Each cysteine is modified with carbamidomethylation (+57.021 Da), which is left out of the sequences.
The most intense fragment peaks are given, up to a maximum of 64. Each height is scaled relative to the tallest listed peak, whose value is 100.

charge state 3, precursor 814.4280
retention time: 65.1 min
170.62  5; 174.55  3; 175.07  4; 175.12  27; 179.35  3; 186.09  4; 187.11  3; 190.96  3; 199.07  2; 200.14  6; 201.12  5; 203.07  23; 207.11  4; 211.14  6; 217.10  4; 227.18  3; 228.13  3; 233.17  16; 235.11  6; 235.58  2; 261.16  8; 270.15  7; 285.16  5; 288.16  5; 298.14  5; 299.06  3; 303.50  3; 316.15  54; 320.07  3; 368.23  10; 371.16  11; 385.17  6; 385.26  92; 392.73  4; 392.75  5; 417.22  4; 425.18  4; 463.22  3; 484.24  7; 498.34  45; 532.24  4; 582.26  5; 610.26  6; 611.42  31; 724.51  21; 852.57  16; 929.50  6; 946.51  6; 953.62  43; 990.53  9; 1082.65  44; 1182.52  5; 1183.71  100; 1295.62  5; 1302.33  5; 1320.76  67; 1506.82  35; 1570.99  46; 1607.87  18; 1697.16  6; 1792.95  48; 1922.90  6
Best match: SDLFSVGQTGEHTETQLLLPIR
Assignment confidence: 99%
Precursor mass error: +1.0 ppm; Share of listed intensity explained: 80%; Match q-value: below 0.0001; Precursor neutral mass: 2440.262 Da
Identified fragments: 175.07 a2, 175.12 y1, 186.09 internal GQ, 187.11 internal SV, 203.07 b2, 207.11 internal FS-CO, 211.14 internal LP, 217.10 internal FS-H2O, 227.18 internal LL, 233.17 internal LF-CO, 235.11 internal FS, 261.16 internal LF, 285.16 internal VGQ, 288.16 a3, 298.14 b3-H2O, 316.15 b3, 368.23 y3-NH3, 385.26 y3, 425.18 internal TGEH, 463.22 b4, 498.34 y4, 532.24 b5-H2O, 611.42 y5, 724.51 y6, 852.57 y7, 946.51 y17++, 953.62 y8, 1082.65 y9, 1183.71 y10, 1320.76 y11, 1506.82 y13, 1607.87 y14, 1792.95 y16

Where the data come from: Sample source (organism): Schistosoma mansoni. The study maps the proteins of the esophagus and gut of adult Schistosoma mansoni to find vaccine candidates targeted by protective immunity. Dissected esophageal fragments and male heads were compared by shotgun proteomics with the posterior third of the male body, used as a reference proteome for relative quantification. The sample: material: esophageal fragment; time: adult, 45 days after mouse infection. Cleavage enzyme: trypsin.